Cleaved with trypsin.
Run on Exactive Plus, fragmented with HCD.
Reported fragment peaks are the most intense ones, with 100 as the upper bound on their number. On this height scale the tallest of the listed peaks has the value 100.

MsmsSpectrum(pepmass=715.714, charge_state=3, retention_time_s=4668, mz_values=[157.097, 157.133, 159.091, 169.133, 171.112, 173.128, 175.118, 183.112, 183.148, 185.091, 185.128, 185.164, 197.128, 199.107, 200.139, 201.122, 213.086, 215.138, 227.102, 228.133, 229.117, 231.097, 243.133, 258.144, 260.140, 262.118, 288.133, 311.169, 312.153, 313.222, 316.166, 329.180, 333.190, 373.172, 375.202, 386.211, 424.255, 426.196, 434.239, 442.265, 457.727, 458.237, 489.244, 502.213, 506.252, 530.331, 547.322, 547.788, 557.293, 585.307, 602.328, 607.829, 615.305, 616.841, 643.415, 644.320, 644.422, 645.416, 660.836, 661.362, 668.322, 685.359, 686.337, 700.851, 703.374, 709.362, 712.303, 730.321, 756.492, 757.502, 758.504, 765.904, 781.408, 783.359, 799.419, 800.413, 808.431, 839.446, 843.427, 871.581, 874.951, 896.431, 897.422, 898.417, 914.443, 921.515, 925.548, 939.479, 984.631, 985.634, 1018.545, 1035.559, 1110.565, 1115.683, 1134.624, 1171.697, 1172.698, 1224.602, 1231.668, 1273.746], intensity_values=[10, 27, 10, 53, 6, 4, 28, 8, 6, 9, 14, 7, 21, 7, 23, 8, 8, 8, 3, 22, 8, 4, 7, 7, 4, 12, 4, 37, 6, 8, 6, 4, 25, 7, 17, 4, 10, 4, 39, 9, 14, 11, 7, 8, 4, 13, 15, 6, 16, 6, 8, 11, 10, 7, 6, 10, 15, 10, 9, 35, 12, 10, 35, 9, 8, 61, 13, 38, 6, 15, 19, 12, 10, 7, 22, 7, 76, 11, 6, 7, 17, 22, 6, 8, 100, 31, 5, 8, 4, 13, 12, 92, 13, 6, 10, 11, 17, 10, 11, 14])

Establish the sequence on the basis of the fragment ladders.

The 3+ precursor ion, m/z 715.714, has neutral mass 2144.120 Da.

y series, C-terminal end first, starting from the mass of water plus a proton (19.018):
y2 333.190: +314.172 = a gap that fits K + W (order open)
y3 434.239: +101.049 = T
y4 547.322: +113.083 = L/I
y5 661.362: +114.040 = N
y6 808.431: +147.069 = F
y7 921.515: +113.084 = L/I
y8 1035.559: +114.044 = N
y9 1134.624: +99.065 = V
y10 1231.668: +97.044 = P
Gap between the last y ion and the whole peptide (MH+): 913.46 = a stretch that the mass alone does not identify

b series, N-terminal end first, starting from the mass of a proton (1.007):
b2 185.128: +184.121 = a gap that fits A + L/I (order open)
b3 313.222: +128.094 = K
b4 442.265: +129.043 = E
b5 557.293: +115.028 = D
b6 686.337: +129.044 = E
b7 799.419: +113.082 = L/I
b8 914.443: +115.024 = D
b10 1110.565: +196.122 = a gap that fits P + V (order open)
b11 1224.602: +114.037 = N

Partial sequence: [184.121 Da]KEDELDPVNLFNLT[314.172 Da]. Mass does not tell L from I, so L stands for either.

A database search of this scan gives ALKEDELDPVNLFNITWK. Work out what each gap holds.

Gap 184.121 -> AL (184.121)
Gap 314.172 -> WK (314.174)
Whole peptide: calculated 2144.115 Da, measured 2144.120.

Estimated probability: 99%
Fragment ions:
157.13 → a2
159.09 → Imm-W
169.13 → int. PV-CO
185.09 → int. DP-CO
185.13 → b2
197.13 → int. PV
200.14 → int. NL-CO
201.12 → int. LD-CO
213.09 → int. DP
215.14 → int. IT
228.13 → int. NL
229.12 → int. LD
243.13 → int. EL
258.14 → int. KE
260.14 → int. TW-CO
262.12 → int. FN
288.13 → int. TW
311.17 → int. PVN
312.15 → int. DPV
313.22 → b3
316.17 → y2-NH3
329.18 → int. NIT
333.19 → y2
373.17 → int. KED
375.20 → int. NLF
424.26 → b4-H2O
426.20 → int. DPVN
434.24 → y3
442.27 → b4
457.73 → b8^2
489.24 → int. NLFN
502.21 → int. KEDE
506.25 → b9^2
547.32 → y4
557.29 → b5
607.83 → y10-NH3^2
660.84 → b12-NH3^2
661.36 → y5
668.32 → b6-H2O
686.34 → b6
781.41 → b7-H2O
799.42 → b7
808.43 → y6
843.43 → y14-H2O^2
896.43 → b8-H2O
897.42 → b8-NH3
914.44 → b8
921.52 → y7
1018.55 → y8-NH3
1035.56 → y8
1110.57 → b10
1134.62 → y9
1224.60 → b11
1231.67 → y10